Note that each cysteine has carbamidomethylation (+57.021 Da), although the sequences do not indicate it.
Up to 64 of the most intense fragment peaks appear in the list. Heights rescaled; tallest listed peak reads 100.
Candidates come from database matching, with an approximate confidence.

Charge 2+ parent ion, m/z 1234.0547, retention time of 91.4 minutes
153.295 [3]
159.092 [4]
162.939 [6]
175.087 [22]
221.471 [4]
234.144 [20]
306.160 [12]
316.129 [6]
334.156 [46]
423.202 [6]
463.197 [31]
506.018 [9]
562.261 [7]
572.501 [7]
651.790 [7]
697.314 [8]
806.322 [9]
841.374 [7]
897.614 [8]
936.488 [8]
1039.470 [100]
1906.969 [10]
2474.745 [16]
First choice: FWEVISDEHGIDPTGSYQGDSK
Probability correct: 0.90
Alternatives: none close
Mods: none | Formula: C109H155N27O39 | Precursor mass error: -1.1 ppm | Intensity explained: 68% | Backbone bonds with an ion: 7 of 21 | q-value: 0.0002
Identified fragments:
| m/z | ion |
|---|---|
| 159.092 | immonium W |
| 234.144 | y2 |
| 306.160 | a2 |
| 316.129 | internal-WE |
| 334.156 | b2 |
| 463.197 | b3 |
| 562.261 | b4 |
| 697.314 | y6 |
| 841.374 | y8 |
| 1039.470 | y10 |

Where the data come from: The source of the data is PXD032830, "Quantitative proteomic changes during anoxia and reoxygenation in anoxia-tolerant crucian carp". Proteins were digested with trypsin. The instrument used was Q Exactive.